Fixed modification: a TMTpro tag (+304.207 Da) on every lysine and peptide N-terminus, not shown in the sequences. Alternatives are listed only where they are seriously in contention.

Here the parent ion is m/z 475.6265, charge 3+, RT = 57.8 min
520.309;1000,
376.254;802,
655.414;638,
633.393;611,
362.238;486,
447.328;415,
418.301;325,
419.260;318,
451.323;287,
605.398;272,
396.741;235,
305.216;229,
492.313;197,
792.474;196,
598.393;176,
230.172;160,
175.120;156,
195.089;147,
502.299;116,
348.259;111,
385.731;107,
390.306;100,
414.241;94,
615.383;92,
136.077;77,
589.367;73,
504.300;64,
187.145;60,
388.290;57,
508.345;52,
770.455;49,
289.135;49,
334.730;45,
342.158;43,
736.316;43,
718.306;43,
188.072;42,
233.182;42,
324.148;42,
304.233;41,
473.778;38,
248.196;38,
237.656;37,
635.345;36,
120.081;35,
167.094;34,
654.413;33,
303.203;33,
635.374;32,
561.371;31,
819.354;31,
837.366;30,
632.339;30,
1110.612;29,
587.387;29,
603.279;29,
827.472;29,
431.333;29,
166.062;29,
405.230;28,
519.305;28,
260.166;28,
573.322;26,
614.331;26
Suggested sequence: NTIHGFK
Estimated probability: 0.99
Calculated mass: 1423.8433 Da
Share of listed intensity explained: 56%
Protein match: Heat shock 70 kDa protein 4L (Hspa4l, P48722)
Position in protein: 62-68
Organism: Mus musculus
Observed mass: 1423.858 Da
Stretches of unproven order: none
Identified fragments: 120.081 [Imm-F]; 167.094 [int(HG-CO)]; 195.089 [int(HG)]; 305.216 [whole tag]; 342.158 [int(HGF)]; 385.731 [b4²⁺]; 396.741 [y4²⁺]; 414.241 [b5²⁺]; 419.260 [b1]; 451.323 [y1]; 492.313 [a2]; 502.299 [b2-H2O]; 520.309 [b2]; 598.393 [y2]; 605.398 [a3]; 615.383 [b3-H2O]; 633.393 [b3]; 655.414 [y3]; 770.455 [b4]; 792.474 [y4]; 827.472 [b5]

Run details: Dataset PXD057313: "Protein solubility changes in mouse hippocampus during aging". Species: Mus musculus. Hippocampal tissue fractions run on short gels, in-gel trypsin digestion, TMT18-plex labelling, pooled, basic pH RP fractionation, nano C18 90 min gradient LC-MS/MS on Orbitrap Exploris 480, data-dependent HCD. Experimental condition: run type: fraction series; material: hippocampus; fraction: 7. Protease for the digest: trypsin. Spectra from Orbitrap Exploris 480, fragmentation method HCD.